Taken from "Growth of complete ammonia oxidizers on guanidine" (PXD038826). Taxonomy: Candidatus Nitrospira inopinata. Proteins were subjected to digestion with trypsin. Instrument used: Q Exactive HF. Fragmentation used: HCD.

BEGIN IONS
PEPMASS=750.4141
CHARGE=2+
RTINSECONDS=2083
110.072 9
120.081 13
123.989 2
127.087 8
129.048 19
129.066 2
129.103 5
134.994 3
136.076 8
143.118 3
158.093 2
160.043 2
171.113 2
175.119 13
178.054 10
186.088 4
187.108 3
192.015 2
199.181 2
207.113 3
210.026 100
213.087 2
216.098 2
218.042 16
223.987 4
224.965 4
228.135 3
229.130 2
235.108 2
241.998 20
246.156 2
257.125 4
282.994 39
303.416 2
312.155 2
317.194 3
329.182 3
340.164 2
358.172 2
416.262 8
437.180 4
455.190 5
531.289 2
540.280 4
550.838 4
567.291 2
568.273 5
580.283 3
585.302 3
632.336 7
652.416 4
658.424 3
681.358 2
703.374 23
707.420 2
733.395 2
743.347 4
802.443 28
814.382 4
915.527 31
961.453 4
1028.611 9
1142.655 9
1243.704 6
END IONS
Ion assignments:
175.119 y1 +R
246.156 y2 +A
317.194 y3 +A
416.262 y4 +V
531.289 y5 +D
632.336 y6 +T
703.374 y7 +A
802.443 y8 +V
915.527 y9 +L
1028.611 y10 +L
1142.655 y11 +N
1243.704 y12 +T
129.066 b2 +AG
257.125 b3 +Q
358.172 b4 +T
585.302 b6 +NL
158.093 y1-NH3
340.164 b4-H2O
455.190 b5-NH3
567.291 b6-H2O
568.273 b6-NH3
681.358 b7-NH3
229.130 a3
329.182 int. TNL
Best hit: AGQTNLLVATDVAAR
ID confidence: 99%
Precursor error: +2.2 ppm; Measured neutral mass: 1498.814 Da; Order not fixed by the main ion series: A1-G2